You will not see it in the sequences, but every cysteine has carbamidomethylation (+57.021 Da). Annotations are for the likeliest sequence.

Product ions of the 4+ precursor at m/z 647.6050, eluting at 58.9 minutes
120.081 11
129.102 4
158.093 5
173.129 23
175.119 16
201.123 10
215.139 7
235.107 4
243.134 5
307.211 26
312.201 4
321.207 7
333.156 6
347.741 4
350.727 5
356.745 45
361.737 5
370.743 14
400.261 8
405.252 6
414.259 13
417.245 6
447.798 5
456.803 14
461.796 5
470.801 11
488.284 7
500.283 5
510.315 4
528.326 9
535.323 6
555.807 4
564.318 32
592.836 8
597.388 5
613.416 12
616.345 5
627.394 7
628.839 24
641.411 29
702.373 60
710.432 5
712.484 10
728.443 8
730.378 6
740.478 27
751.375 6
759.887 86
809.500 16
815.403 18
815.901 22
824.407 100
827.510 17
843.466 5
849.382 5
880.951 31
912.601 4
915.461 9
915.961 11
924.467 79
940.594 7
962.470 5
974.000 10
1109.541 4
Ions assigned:
m/z 120.081: imm F
m/z 158.093: y1-NH3
m/z 173.129: SL-CO internal
m/z 175.119: y1
m/z 201.123: SL internal
m/z 215.139: TI internal
m/z 243.134: LE internal
m/z 312.201: b6-H2O^2+
m/z 321.207: b6^2+
m/z 361.737: b7-H2O^2+
m/z 370.743: b7^2+
m/z 405.252: b8-H2O^2+
m/z 414.259: b8^2+
m/z 417.245: y3
m/z 461.796: b9-H2O^2+
m/z 470.801: b9^2+
m/z 488.284: y4
m/z 510.315: b5-H2O
m/z 528.326: b5
m/z 535.323: b10^2+
m/z 555.807: y9-NH3^2+
m/z 564.318: y9^2+
m/z 592.836: b11^2+
m/z 613.416: a6
m/z 616.345: y5
m/z 628.839: y10^2+
m/z 641.411: b6
m/z 702.373: y11^2+
m/z 712.484: a7
m/z 730.378: y6
m/z 740.478: b7
m/z 751.375: y12-NH3^2+
m/z 759.887: y12^2+
m/z 809.500: b8-H2O
m/z 815.403: y13-H2O^2+
m/z 815.901: y13-NH3^2+
m/z 824.407: y13^2+
m/z 827.510: b8
m/z 843.466: y7
m/z 880.951: y14^2+
m/z 912.601: a9
m/z 915.461: y15-H2O^2+
m/z 915.961: y15-NH3^2+
m/z 924.467: y15^2+
m/z 940.594: b9
m/z 974.000: y16^2+
Peptide candidates:
1. AKRATIVSLEDFEQRLNQAIER (very high, 99%)
Chemical formula: C111H187N35O36; Theoretical neutral mass: 2586.3878 Da; Mass error: +1.2 ppm; Matched intensity: 83%; Bonds covered: 15 of 21; Protein match: Nuclear distribution protein nudE-like 1 (NDEL1, Q9GZM8); Species: Homo sapiens; Neutral mass: 2586.391 Da; Stretches of unproven order: A1-T5, Q14-R15, I20-E21
Apparently also in the isolation window: NAFLESELDEK, 2+, precursor 647.81. Ions: b3 333.156, y7 849.382, y8 962.470, y9 1109.541

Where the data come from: The sample was obtained from Homo sapiens. Protease: trypsin. Peptides were fragmented with HCD.